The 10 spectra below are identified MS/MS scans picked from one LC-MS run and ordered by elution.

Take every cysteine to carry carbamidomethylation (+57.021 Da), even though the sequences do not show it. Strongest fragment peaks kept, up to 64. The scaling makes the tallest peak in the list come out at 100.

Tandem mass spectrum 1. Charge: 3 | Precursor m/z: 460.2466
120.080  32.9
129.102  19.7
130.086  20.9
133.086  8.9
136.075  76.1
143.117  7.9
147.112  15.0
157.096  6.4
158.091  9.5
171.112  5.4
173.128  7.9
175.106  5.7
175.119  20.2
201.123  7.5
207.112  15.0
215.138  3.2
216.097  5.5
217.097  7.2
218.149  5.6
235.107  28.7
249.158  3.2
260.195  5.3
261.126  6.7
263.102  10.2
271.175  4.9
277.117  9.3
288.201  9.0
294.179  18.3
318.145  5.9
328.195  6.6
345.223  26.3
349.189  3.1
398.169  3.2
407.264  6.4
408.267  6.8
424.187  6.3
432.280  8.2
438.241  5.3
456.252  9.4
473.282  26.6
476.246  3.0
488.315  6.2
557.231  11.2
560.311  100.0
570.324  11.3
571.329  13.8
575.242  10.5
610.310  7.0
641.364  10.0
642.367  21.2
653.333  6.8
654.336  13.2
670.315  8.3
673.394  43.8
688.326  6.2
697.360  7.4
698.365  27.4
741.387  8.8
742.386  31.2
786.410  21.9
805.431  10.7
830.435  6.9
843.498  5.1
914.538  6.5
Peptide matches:
1. TTN[Deamidated]FAGILSQGLR	near certain
Mass error: -5.3 ppm
Protein's organism: Homo sapiens
Precursor neutral mass: 1377.718 Da
Labelled peaks:
120.080 Imm-F
158.091 y1-NH3
175.106 a2
175.119 y1
271.175 y2-NH3
288.201 y2
328.195 y3-NH3
345.223 y3
456.252 y4-NH3
473.282 y4
560.311 y5
575.242 b6-H2O
673.394 y6
688.326 b7-H2O
843.498 y8
914.538 y9

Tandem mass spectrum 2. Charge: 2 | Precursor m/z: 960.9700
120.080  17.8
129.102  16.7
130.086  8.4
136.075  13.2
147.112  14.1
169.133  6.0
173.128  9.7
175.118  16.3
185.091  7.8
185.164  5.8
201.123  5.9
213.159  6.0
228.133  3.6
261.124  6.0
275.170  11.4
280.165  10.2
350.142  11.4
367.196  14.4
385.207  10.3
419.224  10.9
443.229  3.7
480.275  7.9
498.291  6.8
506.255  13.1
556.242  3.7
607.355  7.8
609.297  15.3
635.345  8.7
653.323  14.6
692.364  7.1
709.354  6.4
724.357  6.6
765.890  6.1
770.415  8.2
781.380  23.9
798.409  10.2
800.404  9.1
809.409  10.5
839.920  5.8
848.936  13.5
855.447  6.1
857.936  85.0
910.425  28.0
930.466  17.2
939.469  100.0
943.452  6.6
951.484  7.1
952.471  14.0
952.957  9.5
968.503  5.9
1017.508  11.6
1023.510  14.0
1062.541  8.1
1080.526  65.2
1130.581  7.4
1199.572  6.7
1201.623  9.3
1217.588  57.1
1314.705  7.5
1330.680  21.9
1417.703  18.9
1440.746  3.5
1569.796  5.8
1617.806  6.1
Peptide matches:
1. [Carbamyl]-YPSLSLHGIEGAFSGSGAK	near certain
Mass error: -6.4 ppm
Protein's organism: Homo sapiens
Precursor neutral mass: 1919.925 Da
Labelled peaks:
120.080 Imm-F
129.102 y1-H2O
130.086 y1-NH3
136.075 Imm-Y
147.112 y1
185.091 PS internal
201.123 y2-NH3
275.170 y3
385.207 PSLS internal
419.224 y5
498.291 PSLSL internal
506.255 y6
609.297 y13 2+
635.345 PSLSLH internal
653.323 y7
709.354 y15 2+
724.357 y8
765.890 y16 2+
781.380 y9
800.404 y17-H2O 2+
809.409 y17 2+
848.936 y18-H2O 2+
857.936 y18 2+
910.425 y10
1023.510 y11
1080.526 y12
1199.572 y13-H2O
1217.588 y13
1330.680 y14
1417.703 y15
1617.806 y17

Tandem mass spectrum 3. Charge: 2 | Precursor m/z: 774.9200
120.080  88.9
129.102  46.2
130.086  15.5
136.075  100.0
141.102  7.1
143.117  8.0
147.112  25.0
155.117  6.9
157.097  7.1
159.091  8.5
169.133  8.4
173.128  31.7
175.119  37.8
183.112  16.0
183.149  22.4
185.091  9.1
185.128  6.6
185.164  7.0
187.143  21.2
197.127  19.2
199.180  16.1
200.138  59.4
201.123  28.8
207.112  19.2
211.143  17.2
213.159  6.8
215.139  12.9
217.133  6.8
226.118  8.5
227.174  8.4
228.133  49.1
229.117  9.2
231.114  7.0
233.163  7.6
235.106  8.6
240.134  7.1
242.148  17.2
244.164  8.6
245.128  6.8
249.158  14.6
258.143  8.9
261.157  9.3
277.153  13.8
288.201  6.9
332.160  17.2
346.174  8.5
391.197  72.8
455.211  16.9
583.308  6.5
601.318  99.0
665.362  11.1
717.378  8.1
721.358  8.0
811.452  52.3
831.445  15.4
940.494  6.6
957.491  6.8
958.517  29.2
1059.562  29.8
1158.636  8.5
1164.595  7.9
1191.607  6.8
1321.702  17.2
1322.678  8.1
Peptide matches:
1. NLYVTFPIPDLQ[Deamidated]K	very likely
Mass error: +1.2 ppm
Protein's organism: Homo sapiens
Precursor neutral mass: 1547.825 Da
Labelled peaks:
120.080 Imm-F
129.102 y1-H2O
130.086 y1-NH3
136.075 Imm-Y
147.112 y1
173.128 VT-CO internal
183.112 VT-H2O internal
183.149 PI-CO internal
200.138 a2
201.123 VT internal
211.143 PI internal
217.133 FP-CO internal
228.133 b2
229.117 DL internal
245.128 FP internal
249.158 LY-CO internal
258.143 y2-H2O
277.153 LY internal
346.174 TFP internal
391.197 b3
455.211 PDLQ[Deamidated] internal
583.308 y5-H2O
601.318 y5
721.358 b6-NH3
811.452 y7
958.517 y8
1059.562 y9
1158.636 y10
1321.702 y11

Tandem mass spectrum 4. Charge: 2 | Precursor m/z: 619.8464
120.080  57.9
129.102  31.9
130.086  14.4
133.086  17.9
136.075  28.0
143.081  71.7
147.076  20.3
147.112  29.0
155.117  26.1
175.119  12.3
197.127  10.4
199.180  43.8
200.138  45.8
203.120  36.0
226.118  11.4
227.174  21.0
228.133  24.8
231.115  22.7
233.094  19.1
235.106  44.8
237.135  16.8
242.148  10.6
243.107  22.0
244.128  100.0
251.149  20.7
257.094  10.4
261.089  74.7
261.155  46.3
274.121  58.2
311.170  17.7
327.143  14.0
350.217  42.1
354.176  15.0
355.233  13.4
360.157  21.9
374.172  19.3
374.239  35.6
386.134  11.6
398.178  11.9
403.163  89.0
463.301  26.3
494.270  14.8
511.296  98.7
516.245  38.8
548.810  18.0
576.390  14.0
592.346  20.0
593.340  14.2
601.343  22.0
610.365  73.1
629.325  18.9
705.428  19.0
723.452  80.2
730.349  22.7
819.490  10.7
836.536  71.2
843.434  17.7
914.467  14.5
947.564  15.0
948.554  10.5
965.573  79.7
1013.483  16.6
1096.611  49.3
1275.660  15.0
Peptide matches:
1. [Carbamyl]-VMELLVHLNK	near certain
Mass error: -5.7 ppm
Protein's organism: Homo sapiens
Precursor neutral mass: 1237.678 Da
Labelled peaks:
129.102 y1-H2O
130.086 y1-NH3
143.081 b1
147.112 y1
199.180 LL-CO internal
200.138 LN-CO internal
227.174 LL internal
228.133 LN internal
233.094 ME-CO internal
237.135 VH internal
244.128 y2-NH3
251.149 HL internal
261.089 ME internal
261.155 y2
274.121 b2
350.217 LVH internal
374.172 MEL internal
374.239 y3
403.163 b3
463.301 LLVH internal
494.270 y4-NH3
511.296 y4
516.245 b4
548.810 y9 2+
593.340 y5-NH3
610.365 y5
629.325 b5
723.452 y6
836.536 y7
947.564 y8-H2O
948.554 y8-NH3
965.573 y8
1096.611 y9

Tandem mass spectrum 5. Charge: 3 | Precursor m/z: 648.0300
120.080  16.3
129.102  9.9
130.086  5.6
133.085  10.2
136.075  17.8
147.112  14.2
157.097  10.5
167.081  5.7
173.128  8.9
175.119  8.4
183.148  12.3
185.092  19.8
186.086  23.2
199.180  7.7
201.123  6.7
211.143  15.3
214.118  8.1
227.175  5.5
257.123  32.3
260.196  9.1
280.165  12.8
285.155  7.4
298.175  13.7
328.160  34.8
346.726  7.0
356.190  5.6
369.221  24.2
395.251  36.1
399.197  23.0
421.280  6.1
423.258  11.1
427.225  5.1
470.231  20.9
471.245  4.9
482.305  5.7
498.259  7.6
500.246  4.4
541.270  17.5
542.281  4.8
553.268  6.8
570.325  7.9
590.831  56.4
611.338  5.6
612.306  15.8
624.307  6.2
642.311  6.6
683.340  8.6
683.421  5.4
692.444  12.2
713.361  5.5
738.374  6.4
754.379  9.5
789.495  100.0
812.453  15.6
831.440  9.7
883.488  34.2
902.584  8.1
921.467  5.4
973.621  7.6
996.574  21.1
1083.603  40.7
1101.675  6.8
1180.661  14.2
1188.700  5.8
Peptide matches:
1. [Carbamyl]-AAAAAAAAAASGAAIPPLIPPR	near certain
Mass error: -5.9 ppm
Protein's organism: Homo sapiens
Precursor neutral mass: 1941.068 Da
Labelled peaks:
175.119 y1
183.148 IP-CO internal
186.086 b2
199.180 LI-CO internal
211.143 IP internal
214.118 AAA internal
227.175 LI internal
257.123 b3
285.155 AAAA internal
328.160 b4
346.726 y6 2+
369.221 y3
395.251 y7 2+
399.197 b5
421.280 IPPL internal
470.231 b6
482.305 y4
541.270 b7
612.306 b8
683.340 b9
692.444 y6
754.379 b10
789.495 y7
902.584 y8
973.621 y9
1101.675 y11
1188.700 y12

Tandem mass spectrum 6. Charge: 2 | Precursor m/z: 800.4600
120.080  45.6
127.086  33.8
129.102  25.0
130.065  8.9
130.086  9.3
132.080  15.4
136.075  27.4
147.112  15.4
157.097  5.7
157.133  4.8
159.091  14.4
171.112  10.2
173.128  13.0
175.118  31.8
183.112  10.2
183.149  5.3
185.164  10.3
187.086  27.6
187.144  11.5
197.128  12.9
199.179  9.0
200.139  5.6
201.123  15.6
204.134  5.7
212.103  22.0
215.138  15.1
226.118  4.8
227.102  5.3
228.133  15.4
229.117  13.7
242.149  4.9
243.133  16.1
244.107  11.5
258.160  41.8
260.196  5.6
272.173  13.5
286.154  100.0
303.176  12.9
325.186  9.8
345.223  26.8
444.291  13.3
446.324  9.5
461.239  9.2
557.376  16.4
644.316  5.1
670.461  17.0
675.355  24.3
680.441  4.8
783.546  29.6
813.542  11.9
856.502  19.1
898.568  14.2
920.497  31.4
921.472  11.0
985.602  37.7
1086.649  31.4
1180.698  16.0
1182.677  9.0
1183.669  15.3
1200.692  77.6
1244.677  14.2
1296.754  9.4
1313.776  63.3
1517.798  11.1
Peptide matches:
1. VWINTSDIILVGLR via the M+1 peak	very likely
Precursor neutral mass: 1598.905 Da (M+1 peak)
Labelled peaks:
129.102 VG-CO internal
157.097 VG internal
159.091 Imm-W
171.112 GL internal
175.118 y1
200.139 IN-CO internal
201.123 DI-CO internal
228.133 IN internal
229.117 DI internal
258.160 a2
286.154 b2
345.223 y3
444.291 y4
557.376 y5
670.461 y6
783.546 y7
898.568 y8
985.602 y9
1086.649 y10
1182.677 y11-H2O
1183.669 y11-NH3
1200.692 y11
1296.754 y12-NH3
1313.776 y12

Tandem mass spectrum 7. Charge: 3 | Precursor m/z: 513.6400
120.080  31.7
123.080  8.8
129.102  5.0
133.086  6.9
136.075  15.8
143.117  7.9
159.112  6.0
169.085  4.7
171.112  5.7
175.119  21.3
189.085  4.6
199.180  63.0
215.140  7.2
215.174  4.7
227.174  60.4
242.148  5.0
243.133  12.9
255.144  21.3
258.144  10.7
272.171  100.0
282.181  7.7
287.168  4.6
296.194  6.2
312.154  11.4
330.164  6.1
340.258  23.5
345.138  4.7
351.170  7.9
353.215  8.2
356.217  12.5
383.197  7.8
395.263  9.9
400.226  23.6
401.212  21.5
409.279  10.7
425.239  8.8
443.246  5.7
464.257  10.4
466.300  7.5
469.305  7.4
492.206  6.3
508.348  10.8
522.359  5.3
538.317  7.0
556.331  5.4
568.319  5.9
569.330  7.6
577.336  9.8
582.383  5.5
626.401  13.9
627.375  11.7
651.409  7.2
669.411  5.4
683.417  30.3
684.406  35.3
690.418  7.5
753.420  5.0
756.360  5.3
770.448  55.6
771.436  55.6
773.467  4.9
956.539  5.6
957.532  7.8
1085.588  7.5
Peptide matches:
1. LLLLESVSGLLQ[Deamidated]PR	very likely
2. LLLLESVSGLLQPR via the M+1 peak	long shot
Mass error: -6.3 ppm
Protein's organism: Homo sapiens
Precursor neutral mass: 1537.898 Da
Labelled peaks for the first candidate:
143.117 GL-CO internal
171.112 GL internal
175.119 y1
199.180 a2
215.140 LE-CO internal
227.174 b2
243.133 LE internal
255.144 y2-NH3
258.144 SGL internal
272.171 y2
312.154 LES-H2O internal
330.164 LES internal
340.258 b3
356.217 LLE internal
401.212 y3
443.246 LLES internal
582.383 b5
627.375 y5
651.409 b6-H2O
669.411 b6
684.406 y6
753.420 y7-H2O
771.436 y7
957.532 y9

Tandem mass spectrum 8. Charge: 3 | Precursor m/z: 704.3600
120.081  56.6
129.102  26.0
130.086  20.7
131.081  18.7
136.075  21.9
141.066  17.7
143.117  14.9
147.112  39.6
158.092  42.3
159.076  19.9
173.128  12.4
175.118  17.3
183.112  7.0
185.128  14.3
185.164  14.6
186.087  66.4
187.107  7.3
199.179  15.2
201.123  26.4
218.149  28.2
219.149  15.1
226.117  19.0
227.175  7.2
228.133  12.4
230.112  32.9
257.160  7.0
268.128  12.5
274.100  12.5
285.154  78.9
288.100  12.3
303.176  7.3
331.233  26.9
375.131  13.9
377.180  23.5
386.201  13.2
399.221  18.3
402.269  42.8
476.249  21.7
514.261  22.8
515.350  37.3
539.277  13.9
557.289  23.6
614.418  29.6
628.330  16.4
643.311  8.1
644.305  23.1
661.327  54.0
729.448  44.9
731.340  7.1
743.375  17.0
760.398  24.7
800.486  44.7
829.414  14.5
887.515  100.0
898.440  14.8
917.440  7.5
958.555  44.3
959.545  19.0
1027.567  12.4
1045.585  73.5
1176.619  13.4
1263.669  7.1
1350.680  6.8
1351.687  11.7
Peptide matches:
1. NAVTQFVSSMSASADVLALAK via the M+1 peak	very likely
Precursor neutral mass: 2110.058 Da (M+1 peak)
Labelled peaks:
120.081 Imm-F
129.102 y1-H2O
130.086 y1-NH3
131.081 SA-CO internal
141.066 SA-H2O internal
147.112 y1
158.092 a2
159.076 SA internal
185.128 LA internal
186.087 b2
187.107 VS internal
201.123 y2-NH3
218.149 y2
230.112 TQ internal
257.160 a3
268.128 b3-NH3
274.100 SAD internal
285.154 b3
331.233 y3
377.180 TQF internal
386.201 b4
399.221 ADVL internal
402.269 y4
476.249 VTQF internal
514.261 b5
515.350 y5
614.418 y6
643.311 b6-H2O
644.305 b6-NH3
661.327 b6
729.448 y7
743.375 b7-NH3
760.398 b7
800.486 y8
829.414 b8-H2O
887.515 y9
917.440 b9-NH3
958.555 y10
1027.567 y11-H2O
1045.585 y11
1176.619 y12
1263.669 y13
1350.680 y14
1351.687 y14 iso1

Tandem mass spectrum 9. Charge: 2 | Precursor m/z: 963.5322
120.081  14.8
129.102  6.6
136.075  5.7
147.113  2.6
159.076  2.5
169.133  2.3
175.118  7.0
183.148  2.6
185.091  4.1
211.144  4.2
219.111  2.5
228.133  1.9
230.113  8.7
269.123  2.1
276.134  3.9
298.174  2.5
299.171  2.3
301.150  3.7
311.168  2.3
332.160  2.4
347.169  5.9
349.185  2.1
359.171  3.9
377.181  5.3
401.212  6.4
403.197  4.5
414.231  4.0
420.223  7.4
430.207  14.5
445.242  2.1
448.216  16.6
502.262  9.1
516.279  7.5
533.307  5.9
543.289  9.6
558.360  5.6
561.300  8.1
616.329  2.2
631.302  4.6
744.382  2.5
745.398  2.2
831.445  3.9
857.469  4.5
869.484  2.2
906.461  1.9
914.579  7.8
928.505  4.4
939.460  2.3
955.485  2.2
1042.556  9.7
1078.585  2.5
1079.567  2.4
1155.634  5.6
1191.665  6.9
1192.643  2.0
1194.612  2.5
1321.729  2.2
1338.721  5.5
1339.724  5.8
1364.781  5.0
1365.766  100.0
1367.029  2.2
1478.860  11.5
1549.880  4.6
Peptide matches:
1. TGAFALPILNALLETPQ[Deamidated]R	near certain
Mass error: -6.4 ppm
Protein's organism: Homo sapiens
Precursor neutral mass: 1925.050 Da
Labelled peaks:
120.081 Imm-F
159.076 b2
175.118 y1
183.148 LP-CO internal
211.144 LP internal
219.111 AF internal
228.133 LN internal
230.113 b3
276.134 GAF internal
299.171 LNA internal
347.169 GAFA internal
349.185 a4
359.171 b4-H2O
377.181 b4
401.212 y3
420.223 a5
430.207 b5-H2O
448.216 b5
502.262 y4
533.307 a6
543.289 b6-H2O
561.300 b6
631.302 y5
744.382 y6
857.469 y7
928.505 y8
1042.556 y9
1155.634 y10
1365.766 y12
1478.860 y13
1549.880 y14

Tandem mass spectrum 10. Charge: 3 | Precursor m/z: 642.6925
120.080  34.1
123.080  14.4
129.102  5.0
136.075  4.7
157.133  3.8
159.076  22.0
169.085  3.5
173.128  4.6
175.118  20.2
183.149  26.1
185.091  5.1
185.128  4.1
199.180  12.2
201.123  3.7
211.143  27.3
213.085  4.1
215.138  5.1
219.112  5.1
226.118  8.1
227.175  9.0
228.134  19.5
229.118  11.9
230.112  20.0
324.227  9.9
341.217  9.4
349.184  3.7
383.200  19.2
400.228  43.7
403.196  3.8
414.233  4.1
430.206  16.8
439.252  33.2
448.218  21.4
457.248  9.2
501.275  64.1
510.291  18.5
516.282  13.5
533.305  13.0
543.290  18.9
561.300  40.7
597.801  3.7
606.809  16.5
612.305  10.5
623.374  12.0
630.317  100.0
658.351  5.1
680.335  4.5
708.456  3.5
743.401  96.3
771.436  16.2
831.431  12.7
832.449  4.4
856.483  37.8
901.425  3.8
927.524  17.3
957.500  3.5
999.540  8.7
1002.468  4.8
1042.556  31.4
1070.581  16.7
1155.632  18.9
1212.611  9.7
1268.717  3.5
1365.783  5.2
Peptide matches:
1. TGAFALPILN[Deamidated]ALLETPQR	near certain
Mass error: -3.4 ppm
Protein's organism: Homo sapiens
Precursor neutral mass: 1925.056 Da
Labelled peaks:
120.080 Imm-F
157.133 AL-CO internal
159.076 b2
175.118 y1
183.149 LP-CO internal
185.128 AL internal
199.180 IL-CO internal
201.123 LN[Deamidated]-CO internal
211.143 LP internal
219.112 AF internal
226.118 PQ internal
227.175 IL internal
229.118 LN[Deamidated] internal
230.112 b3
324.227 LPI internal
383.200 y3-NH3
400.228 y3
430.206 b5-H2O
439.252 PILN[Deamidated] internal
448.218 b5
501.275 y4
510.291 PILN[Deamidated]A internal
533.305 a6
543.290 b6-H2O
561.300 b6
612.305 y5-H2O
623.374 PILN[Deamidated]AL internal
630.317 y5
658.351 b7
743.401 y6
771.436 b8
856.483 y7
927.524 y8
999.540 b10
1042.556 y9
1070.581 b11
1155.632 y10
1268.717 y11

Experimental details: Species sampled: Homo sapiens. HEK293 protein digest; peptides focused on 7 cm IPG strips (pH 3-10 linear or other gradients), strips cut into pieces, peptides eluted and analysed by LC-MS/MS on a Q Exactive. Experimental condition: run type: fraction series; strain: HEK293; material: cells; dose: 1 mg peptide; fraction: 03. The enzyme used for digestion was trypsin. Tandem mass spectra were obtained by HCD.